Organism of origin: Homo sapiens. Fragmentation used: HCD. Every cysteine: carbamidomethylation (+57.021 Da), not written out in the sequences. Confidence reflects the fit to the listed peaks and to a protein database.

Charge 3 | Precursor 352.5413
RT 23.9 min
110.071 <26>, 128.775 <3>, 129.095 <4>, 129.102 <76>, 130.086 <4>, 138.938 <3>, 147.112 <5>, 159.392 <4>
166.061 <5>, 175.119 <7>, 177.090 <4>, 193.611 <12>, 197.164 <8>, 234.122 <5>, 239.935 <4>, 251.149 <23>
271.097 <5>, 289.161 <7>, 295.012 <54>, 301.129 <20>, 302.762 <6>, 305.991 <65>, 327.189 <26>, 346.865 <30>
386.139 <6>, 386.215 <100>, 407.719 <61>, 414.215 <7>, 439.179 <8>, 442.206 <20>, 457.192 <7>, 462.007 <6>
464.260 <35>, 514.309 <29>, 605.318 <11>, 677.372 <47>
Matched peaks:
175.119  y1
289.161  y2
386.215  y3
193.611  y3^2+
514.309  y4
677.372  y5
407.719  y6^2+
464.260  y7^2+
327.189  b5-NH3^2+
346.865  precursor-NH3^3+
251.149  int(LH)
301.129  int(HY)
414.215  int(LHY)
110.071  imm(H)
Proposed peptides:
1. KLHYKPNR (99%)
Modified residues: none | Chemical formula: C48H78N16O11 | Monoisotopic mass: 1054.6036 Da | Mass error: -1.4 ppm | Backbone bonds with an ion: 7 of 7 | From protein: Zinc finger protein 414 (ZNF414, Q96IQ9) | Protein positions: 167-174